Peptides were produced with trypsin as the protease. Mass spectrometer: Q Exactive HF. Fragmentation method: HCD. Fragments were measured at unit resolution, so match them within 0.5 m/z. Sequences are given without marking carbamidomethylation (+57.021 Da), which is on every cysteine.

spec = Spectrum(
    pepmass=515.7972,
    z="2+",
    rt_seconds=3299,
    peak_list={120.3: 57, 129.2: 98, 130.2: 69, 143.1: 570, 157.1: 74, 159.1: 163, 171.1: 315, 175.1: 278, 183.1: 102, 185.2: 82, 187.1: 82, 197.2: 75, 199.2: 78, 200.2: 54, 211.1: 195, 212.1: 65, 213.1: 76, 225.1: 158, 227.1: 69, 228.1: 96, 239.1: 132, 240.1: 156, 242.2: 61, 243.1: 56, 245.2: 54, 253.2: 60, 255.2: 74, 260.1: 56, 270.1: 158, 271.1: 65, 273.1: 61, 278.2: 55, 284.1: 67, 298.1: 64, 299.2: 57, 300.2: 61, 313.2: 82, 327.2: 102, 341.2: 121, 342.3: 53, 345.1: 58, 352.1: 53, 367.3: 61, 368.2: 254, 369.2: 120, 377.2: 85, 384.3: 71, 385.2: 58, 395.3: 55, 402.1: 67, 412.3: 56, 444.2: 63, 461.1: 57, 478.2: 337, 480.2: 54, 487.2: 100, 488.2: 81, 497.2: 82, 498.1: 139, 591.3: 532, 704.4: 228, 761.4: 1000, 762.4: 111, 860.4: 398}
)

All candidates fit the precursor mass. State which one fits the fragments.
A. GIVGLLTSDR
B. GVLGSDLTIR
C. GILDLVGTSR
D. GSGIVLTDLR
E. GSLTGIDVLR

A. In terms of matched b and y ions, the counts are 11 for A, 7 for B, 6 for C, 3 for D and 3 for E.

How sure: confident, 99%
Peak annotations:
a2+: 143.1
y1-H2O+: 157.1
b2+: 171.1
y1+: 175.1
a3+: 242.2
b3+: 270.1
y2-NH3+: 273.1
b4+: 327.2
y3+: 377.2
a5+: 412.3
y4-NH3+: 461.1
y4+: 478.2
y9++: 487.2
y5+: 591.3
y6+: 704.4
y7+: 761.4
y7+ M+1: 762.4
y8+: 860.4